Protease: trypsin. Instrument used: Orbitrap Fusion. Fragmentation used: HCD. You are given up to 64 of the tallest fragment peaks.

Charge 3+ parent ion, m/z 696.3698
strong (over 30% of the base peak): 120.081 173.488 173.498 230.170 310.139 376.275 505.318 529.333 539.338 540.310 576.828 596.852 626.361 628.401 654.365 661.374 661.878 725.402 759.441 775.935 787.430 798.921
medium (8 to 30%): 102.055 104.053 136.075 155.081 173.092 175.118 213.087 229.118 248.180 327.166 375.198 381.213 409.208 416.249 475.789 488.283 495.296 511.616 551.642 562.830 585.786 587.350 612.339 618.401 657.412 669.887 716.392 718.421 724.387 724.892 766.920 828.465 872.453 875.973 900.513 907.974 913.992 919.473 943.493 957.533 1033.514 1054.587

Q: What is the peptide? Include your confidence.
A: [TMT6plex]-WLVMC[Carbamidomethyl]NPGLAEVIAER - high

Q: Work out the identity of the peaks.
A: 175.118 is y1+, 375.198 is y3+, 488.283 is y4+, 587.350 is y5+, 716.392 is y6+, 787.430 is y7+, 900.513 is y8+, 957.533 is y9+, 1054.587 is y10+, 416.249 is b1+, 529.333 is b2+, 628.401 is b3+, 759.441 is b4+, 919.473 is b5+, 1033.514 is b6+, 102.055 is imm E, 104.053 is imm M, 230.170 is intact tag

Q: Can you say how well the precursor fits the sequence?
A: Error -1.5 ppm vs. calculated m/z 696.3708.

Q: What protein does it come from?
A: Alpha-1,4 glucan phosphorylase (A0A8D2C2H4), residues 1019 to 1034; number of other genes with the same peptide: 10.

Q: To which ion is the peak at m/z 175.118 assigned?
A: The signal at m/z 175.118 corresponds to y1+, namely the last residue (R), charge 1+.

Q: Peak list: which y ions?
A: y1, y3, y4, y5, y6, y7, y8, y9 and y10.